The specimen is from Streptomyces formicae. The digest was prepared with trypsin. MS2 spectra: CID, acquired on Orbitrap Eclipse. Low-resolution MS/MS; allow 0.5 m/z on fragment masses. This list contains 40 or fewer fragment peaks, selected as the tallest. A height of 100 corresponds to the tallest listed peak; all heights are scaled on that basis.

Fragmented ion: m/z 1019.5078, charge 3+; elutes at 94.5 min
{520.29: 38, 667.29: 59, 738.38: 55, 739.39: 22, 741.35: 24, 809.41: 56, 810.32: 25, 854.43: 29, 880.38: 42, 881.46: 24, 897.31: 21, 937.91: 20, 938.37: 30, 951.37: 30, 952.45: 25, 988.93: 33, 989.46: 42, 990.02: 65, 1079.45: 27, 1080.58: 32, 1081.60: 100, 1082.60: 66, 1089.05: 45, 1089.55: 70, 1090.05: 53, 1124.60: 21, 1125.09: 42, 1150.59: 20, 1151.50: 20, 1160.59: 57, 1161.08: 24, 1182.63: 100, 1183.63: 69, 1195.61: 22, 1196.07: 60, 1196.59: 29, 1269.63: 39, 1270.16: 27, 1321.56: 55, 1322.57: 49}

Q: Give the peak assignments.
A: y4 (520.29); y5 (667.29); y6 (738.38); y7 (809.41); y8 (880.38); y9 (951.37); y10 (1079.45); y11 (1150.59); y13 (1321.56); y18++ (938.37); y19++ (988.93); b4 (741.35); b5 (854.43); b7 (1081.60); b8 (1182.63); b14++ (897.31); b16++ (989.46); b18++ (1089.55); b19++ (1124.60); b20++ (1160.59); b21++ (1196.07); b22++ (1269.63); y6 isotope (739.39); y7 isotope (810.32); y8 isotope (881.46); b7 isotope (1082.60); b8 isotope (1183.63); y13 isotope (1322.57)

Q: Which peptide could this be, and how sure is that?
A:
1. (tmtpro)-DYSALQVTPDDLLGNAQAAAAFETDR, very strong

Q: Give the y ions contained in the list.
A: y4, y5, y6, y7, y8, y9, y10, y11, y13, y18 and y19.

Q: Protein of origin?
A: Peptidase, M13 family (PepO) (KY5_7856, A0A291QN07), residues 403 to 428.

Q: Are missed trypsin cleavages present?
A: No, none.

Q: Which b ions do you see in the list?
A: b4, b5, b7, b8, b14, b16, b18, b19, b20, b21 and b22.